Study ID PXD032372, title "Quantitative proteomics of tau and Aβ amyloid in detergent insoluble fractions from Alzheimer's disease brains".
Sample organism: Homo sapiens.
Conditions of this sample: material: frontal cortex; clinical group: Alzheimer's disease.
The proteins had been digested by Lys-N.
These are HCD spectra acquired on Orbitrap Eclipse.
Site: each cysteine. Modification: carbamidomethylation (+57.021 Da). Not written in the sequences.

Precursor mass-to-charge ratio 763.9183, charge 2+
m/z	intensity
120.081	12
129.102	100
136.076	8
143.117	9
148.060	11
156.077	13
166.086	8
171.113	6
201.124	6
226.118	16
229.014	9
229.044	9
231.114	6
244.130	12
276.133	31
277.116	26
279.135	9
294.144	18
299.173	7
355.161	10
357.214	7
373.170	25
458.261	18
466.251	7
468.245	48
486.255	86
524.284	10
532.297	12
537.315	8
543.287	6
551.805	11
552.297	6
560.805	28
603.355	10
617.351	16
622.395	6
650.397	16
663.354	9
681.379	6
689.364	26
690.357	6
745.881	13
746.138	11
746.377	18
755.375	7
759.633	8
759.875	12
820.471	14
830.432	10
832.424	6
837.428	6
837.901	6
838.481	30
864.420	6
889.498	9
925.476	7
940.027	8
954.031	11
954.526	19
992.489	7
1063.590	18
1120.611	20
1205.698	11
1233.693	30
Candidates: {"KVATHLSTPQGLQF": "almost certain, 99%"}
Chemical formula: C69H111N19O20
Calculated monoisotopic mass: 1525.8253 Da
Mass error: -2.1 ppm
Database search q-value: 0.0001
Protein match: Tenascin-R (TNR, Q92752)
Taxon: Homo sapiens
Neutral mass: 1525.822 Da
Residues whose order the peaks leave open: K1-H5, S7-T8, P9-Q10
Fragment ions: y1 (166.086), y2 (294.144), y6 (689.364), b5 (537.315), b6 (650.397), b8 (838.481), b10 (1063.590), b10^2 (532.297), b11 (1120.611), b11^2 (560.805), b12 (1233.693), b12^2 (617.351), b13^2 (681.379), y2-H2O (276.133), y2-NH3 (277.116), b8-H2O (820.471), b11-H2O^2 (551.805), b11-NH3^2 (552.297), a12 (1205.698), internal-QGL (299.173), internal-PQGLQ (524.284), immonium F (120.081)